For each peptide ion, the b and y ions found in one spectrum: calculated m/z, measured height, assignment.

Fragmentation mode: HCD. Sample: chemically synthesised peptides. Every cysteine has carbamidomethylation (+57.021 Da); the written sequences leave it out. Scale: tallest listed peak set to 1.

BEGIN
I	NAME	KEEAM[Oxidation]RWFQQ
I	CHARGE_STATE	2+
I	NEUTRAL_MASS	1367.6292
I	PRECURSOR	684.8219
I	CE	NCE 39
mass,Rel. Int.,assignment
147.076,1.00,y1
258.145,0.32,b2
275.135,0.23,y2
381.184,0.09,b6^2+
387.187,0.18,b3
422.203,0.14,y3
458.225,0.09,b4
474.224,0.05,b7^2+
547.758,0.09,b8^2+
608.283,0.05,y4
761.361,0.09,b6
764.384,0.36,y5
911.419,0.05,y6
947.440,0.05,b7
982.456,0.09,y7
1111.499,0.14,y8
1240.542,0.09,y9
END

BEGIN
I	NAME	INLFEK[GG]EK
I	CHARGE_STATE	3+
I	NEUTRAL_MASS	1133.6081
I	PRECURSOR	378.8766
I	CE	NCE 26
mass,Rel. Int.,assignment
147.113,0.20,y1
228.134,0.77,b2
276.155,0.19,y2
341.218,0.24,b3
397.706,0.05,y5^2+
454.248,0.11,y6^2+
488.287,0.05,b4
518.293,0.50,y3
647.336,0.59,y4
794.404,1.00,y5
907.488,0.10,y6
END

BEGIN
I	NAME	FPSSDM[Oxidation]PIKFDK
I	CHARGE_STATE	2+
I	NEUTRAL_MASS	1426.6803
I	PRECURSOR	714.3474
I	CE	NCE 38
mass,Rel. Int.,assignment
147.113,0.69,y1
245.128,0.51,b2
262.140,0.80,y2
332.160,0.15,b3
409.208,0.84,y3
419.193,0.04,b4
537.303,0.82,y4
548.771,0.04,y9^2+
592.287,0.09,y10^2+
640.813,0.18,y11^2+
650.387,0.11,y5
681.255,0.09,b6
747.440,1.00,y6
894.475,0.16,y7
1009.502,0.07,y8
1019.487,0.04,b9
1096.534,0.15,y9
1183.566,0.25,y10
END

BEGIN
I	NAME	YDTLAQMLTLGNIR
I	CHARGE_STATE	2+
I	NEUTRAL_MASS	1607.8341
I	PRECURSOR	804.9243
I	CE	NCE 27
mass,Rel. Int.,assignment
175.119,0.21,y1
279.098,0.26,b2
288.203,0.09,y2
380.145,0.50,b3
402.246,0.10,y3
459.267,0.65,y4
493.229,0.11,b4
564.266,0.21,b5
572.352,0.31,y5
665.879,0.05,y12^2+
673.399,0.75,y6
692.325,0.15,b6
786.483,0.84,y7
823.365,0.17,b7
917.524,0.91,y8
936.450,0.07,b8
1037.497,0.04,b9
1045.582,1.00,y9
1116.619,0.92,y10
1229.703,0.15,y11
1330.751,0.05,y12
END

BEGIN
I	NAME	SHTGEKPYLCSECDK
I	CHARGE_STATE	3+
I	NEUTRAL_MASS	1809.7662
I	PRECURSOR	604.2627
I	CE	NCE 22
mass,Rel. Int.,assignment
225.098,0.56,b2
743.321,0.33,y12^2+
793.845,1.00,y13^2+
END

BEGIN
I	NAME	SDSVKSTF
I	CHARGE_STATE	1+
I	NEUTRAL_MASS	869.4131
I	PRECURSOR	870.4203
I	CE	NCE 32
mass,Rel. Int.,assignment
166.086,0.05,y1
203.066,0.25,b2
267.134,0.06,y2
290.098,1.00,b3
389.167,0.22,b4
482.261,0.71,y4
517.262,0.10,b5
581.329,0.06,y5
604.294,0.54,b6
668.361,0.10,y6
705.341,0.10,b7
END

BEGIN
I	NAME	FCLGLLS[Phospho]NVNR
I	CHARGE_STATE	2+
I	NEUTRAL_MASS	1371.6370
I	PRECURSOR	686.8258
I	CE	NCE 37
mass,Rel. Int.,assignment
175.119,0.22,y1
289.162,0.15,y2
308.106,1.00,b2
388.230,0.07,y3
421.190,0.07,b3
478.212,0.10,b4
502.273,0.24,y4
591.296,0.02,b5
782.356,0.03,y6
895.440,0.02,y7
952.461,0.10,y8
1065.545,0.07,y9
END